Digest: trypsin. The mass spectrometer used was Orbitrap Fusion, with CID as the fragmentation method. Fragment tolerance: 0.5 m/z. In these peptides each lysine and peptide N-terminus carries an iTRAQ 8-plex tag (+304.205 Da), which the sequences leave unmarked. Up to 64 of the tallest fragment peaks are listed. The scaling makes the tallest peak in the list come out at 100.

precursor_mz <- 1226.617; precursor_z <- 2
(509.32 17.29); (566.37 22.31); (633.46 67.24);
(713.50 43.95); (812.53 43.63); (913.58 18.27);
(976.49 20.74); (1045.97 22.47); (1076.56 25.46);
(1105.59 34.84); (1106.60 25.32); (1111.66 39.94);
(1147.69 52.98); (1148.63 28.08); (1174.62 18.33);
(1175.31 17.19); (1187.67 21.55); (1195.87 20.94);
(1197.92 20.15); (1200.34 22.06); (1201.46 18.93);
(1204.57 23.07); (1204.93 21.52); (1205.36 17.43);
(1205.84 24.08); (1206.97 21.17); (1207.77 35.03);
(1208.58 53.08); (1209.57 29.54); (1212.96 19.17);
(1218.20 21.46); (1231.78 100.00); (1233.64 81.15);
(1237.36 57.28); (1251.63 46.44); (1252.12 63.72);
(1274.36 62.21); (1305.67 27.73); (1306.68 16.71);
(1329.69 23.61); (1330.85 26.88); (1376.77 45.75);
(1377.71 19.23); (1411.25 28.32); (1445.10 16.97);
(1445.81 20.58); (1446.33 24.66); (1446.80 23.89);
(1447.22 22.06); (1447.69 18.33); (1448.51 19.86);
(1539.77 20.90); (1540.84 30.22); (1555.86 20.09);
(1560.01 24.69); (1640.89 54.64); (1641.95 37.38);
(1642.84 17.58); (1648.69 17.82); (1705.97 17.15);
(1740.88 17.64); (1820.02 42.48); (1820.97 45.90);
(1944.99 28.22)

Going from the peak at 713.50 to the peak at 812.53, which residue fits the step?
Taking the difference yields 99.03, in agreement with valine (V), residue mass 99.07.

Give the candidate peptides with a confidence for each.
- GFGFVTYATVEEVDAAMNAR [99%]

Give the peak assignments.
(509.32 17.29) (b2); (566.37 22.31) (b3); (633.46 67.24) (y6);
(713.50 43.95) (b4); (812.53 43.63) (b5); (913.58 18.27) (b6);
(976.49 20.74) (y9); (1045.97 22.47) (?); (1076.56 25.46) (b7);
(1105.59 34.84) (y10); (1106.60 25.32) (y10 isotope); (1111.66 39.94) (?);
(1147.69 52.98) (b8); (1148.63 28.08) (b8 isotope); (1174.62 18.33) (?);
(1175.31 17.19) (?); (1187.67 21.55) (y11-NH3); (1195.87 20.94) (?);
(1197.92 20.15) (?); (1200.34 22.06) (?); (1201.46 18.93) (?);
(1204.57 23.07) (y11); (1204.93 21.52) (?); (1205.36 17.43) (?);
(1205.84 24.08) (?); (1206.97 21.17) (?); (1207.77 35.03) (?);
(1208.58 53.08) (?); (1209.57 29.54) (?); (1212.96 19.17) (?);
(1218.20 21.46) (?); (1231.78 100.00) (?); (1233.64 81.15) (?);
(1237.36 57.28) (?); (1251.63 46.44) (?); (1252.12 63.72) (?);
(1274.36 62.21) (?); (1305.67 27.73) (y12); (1306.68 16.71) (y12 isotope);
(1329.69 23.61) (?); (1330.85 26.88) (?); (1376.77 45.75) (y13);
(1377.71 19.23) (y13 isotope); (1411.25 28.32) (?); (1445.10 16.97) (?);
(1445.81 20.58) (?); (1446.33 24.66) (?); (1446.80 23.89) (?);
(1447.22 22.06) (?); (1447.69 18.33) (?); (1448.51 19.86) (?);
(1539.77 20.90) (y14); (1540.84 30.22) (?); (1555.86 20.09) (?);
(1560.01 24.69) (?); (1640.89 54.64) (y15); (1641.95 37.38) (y15 isotope);
(1642.84 17.58) (?); (1648.69 17.82) (?); (1705.97 17.15) (?);
(1740.88 17.64) (?); (1820.02 42.48) (b14); (1820.97 45.90) (b14 isotope);
(1944.99 28.22) (?)